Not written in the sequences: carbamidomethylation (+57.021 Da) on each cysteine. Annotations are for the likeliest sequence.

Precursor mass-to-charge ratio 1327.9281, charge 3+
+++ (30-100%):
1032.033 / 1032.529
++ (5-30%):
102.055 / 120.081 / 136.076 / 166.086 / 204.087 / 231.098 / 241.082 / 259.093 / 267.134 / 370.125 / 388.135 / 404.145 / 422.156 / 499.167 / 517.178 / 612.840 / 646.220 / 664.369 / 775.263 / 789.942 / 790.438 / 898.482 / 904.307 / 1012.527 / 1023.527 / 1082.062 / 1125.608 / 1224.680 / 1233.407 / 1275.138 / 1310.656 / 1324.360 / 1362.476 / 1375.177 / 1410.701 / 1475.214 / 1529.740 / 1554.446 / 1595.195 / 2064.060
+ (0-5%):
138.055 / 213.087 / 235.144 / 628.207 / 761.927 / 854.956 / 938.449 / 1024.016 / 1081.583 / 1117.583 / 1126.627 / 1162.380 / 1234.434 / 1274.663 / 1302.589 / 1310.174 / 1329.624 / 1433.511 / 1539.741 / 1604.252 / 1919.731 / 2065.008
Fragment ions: none made
Assignment: no peptide assigned

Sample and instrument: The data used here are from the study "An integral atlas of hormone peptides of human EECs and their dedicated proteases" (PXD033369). The sample analysed here came from Homo sapiens. Human ileum-derived organoids with doxycycline-inducible NEUROG3 were differentiated into enteroendocrine cells to study prohormone processing. CRISPR-Cas9 knockouts of hormone-processing proteases (PCSK1, PCSK2, PCSK1/PCSK2, CPE, CPB1 and others) were compared with parental and wild-type sibling clones by peptidomics of intracellular lysates and stimulated secretomes, in technical triplicates. Conditions of this sample: genotype: CPE knockout. Proteins were cut into peptides with trypsin. Mass spectrometer: Orbitrap Exploris 480.